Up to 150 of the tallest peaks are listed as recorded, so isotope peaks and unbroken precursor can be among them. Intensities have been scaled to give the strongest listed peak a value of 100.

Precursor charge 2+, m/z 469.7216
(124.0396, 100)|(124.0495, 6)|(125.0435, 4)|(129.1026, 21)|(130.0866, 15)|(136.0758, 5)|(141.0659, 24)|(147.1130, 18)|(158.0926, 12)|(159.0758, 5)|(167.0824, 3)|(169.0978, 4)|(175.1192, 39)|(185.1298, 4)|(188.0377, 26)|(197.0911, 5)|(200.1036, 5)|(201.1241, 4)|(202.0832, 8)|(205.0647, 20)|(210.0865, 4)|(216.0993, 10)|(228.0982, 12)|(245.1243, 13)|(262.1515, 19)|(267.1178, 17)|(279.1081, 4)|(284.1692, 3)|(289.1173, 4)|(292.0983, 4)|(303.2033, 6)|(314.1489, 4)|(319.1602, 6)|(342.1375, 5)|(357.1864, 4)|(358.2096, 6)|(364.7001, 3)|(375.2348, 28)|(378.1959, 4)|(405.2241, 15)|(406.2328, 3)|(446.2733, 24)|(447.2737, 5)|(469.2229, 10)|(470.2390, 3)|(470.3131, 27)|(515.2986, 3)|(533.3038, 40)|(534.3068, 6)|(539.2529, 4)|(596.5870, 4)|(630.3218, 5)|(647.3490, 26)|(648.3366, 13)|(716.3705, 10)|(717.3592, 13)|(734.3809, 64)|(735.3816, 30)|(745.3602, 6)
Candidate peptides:
* GM(+15.99)SNSALSR | confident, 99%
Matched intensity: 54%
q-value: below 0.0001
From protein: DNA topoisomerase (traE, B1VJ64)
Protein positions: 155-163
Protein's organism: Proteus mirabilis
Observed mass: 937.429 Da
Order taken from the database: G1-M2
Annotation: b(2)-CH4SO 141.07, y(1)-NH3 158.09, int(SA) 159.08, y(1) 175.12, int(AL) 185.13, int(LS) 201.12, int(SN) 202.08, b(2) 205.06, b(3)-CH4SO 228.10, y(2)-NH3 245.12, y(2) 262.15, int(SNS) 289.12, b(3) 292.10, y(3)-NH3 358.21, y(3) 375.23, y(4) 446.27, y(4) 13C 447.27, y(5)-H2O 515.30, y(5) 533.30, y(5) 13C 534.31, y(6)-NH3 630.32, y(6) 647.35, y(7)-H2O 716.37, y(7)-NH3 717.36, y(7) 734.38, y(7) 13C 735.38

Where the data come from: Species listed for the study: Candida albicans and Proteus mirabilis HI4320. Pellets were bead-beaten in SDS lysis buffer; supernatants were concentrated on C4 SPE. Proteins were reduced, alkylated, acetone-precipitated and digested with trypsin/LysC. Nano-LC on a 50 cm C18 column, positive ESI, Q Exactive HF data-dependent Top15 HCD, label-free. Conditions of this sample: strain: HI4320; medium: KBM cell culture medium; treatment: none (unconditioned medium); time: 5 h. Digestion enzyme: trypsin. Instrument for these spectra: Q Exactive HF.